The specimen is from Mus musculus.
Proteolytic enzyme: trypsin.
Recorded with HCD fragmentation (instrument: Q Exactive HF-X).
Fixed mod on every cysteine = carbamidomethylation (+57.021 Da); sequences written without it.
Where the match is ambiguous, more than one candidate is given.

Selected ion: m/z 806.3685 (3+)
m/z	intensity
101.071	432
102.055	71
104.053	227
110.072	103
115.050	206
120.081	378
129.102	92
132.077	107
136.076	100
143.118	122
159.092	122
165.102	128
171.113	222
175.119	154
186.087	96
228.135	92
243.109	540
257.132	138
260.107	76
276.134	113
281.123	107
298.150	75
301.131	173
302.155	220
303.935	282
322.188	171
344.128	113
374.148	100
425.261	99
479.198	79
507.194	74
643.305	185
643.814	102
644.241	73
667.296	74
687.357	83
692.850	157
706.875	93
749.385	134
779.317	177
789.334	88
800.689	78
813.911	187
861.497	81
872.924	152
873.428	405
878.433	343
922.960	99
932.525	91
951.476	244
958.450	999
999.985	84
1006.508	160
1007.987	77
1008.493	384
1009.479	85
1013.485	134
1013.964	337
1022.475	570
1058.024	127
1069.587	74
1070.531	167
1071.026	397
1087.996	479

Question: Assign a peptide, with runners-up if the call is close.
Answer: GGQMQCEELVAYLRDESEFR - secure

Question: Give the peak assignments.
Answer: 175.119 (y1 +R), 322.188 (y2 +F), 667.296 (y5 +ESE), 643.305 (y10++), 692.850 (y11++ +V), 749.385 (y12++ +L), 813.911 (y13++ +E), 878.433 (y14++ +E), 958.450 (y15++ +C), 1022.475 (y16++ +Q), 1087.996 (y17++ +M), 115.050 (b2 +GG), 243.109 (b3 +Q), 374.148 (b4 +M), 1013.964 (y16-NH3++), 800.689 (precursor-NH3+++), 143.118 (VA-CO internal), 171.113 (VA internal), 186.087 (GQ internal), 260.107 (QM internal), 101.071 (imm(Q)), 102.055 (imm(E)), 104.053 (imm(M)), 120.081 (imm(F)), 136.076 (imm(Y))